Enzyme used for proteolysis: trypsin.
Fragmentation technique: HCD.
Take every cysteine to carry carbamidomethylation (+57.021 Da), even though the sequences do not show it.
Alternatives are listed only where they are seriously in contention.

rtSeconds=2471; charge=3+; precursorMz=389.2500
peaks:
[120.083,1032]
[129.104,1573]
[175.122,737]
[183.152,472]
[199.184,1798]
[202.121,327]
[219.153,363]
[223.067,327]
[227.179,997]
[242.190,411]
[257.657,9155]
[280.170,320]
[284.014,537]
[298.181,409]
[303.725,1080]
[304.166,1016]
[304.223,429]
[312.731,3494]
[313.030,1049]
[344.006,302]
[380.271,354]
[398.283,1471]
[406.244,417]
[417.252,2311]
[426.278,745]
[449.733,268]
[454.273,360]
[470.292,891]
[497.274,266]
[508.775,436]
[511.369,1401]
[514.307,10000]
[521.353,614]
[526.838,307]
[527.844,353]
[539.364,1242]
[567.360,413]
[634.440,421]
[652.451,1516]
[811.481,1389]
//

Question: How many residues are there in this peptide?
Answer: Number of residues: 10.

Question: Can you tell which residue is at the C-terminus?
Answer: Arginine (R).

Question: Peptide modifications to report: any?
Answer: No, nothing to report.

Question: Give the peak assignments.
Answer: {"175.122": "y1", "199.184": "a2", "227.179": "b2", "242.190": "internal LK", "257.657": "y4++", "280.170": "internal PSI-H2O", "298.181": "internal PSI", "304.166": "y2", "406.244": "y7++", "417.252": "y3", "426.278": "internal LKPS", "470.292": "y8++", "511.369": "a5", "514.307": "y4", "521.353": "b5-H2O", "526.838": "y9++", "539.364": "b5", "634.440": "b6-H2O", "652.451": "b6", "811.481": "y7"}

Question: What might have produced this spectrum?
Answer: {"ILKPSIPLER": "confident, 99%"}

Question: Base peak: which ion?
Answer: m/z 514.307 is due to y4, that is, the last 4 residues (PLER), charge 1+.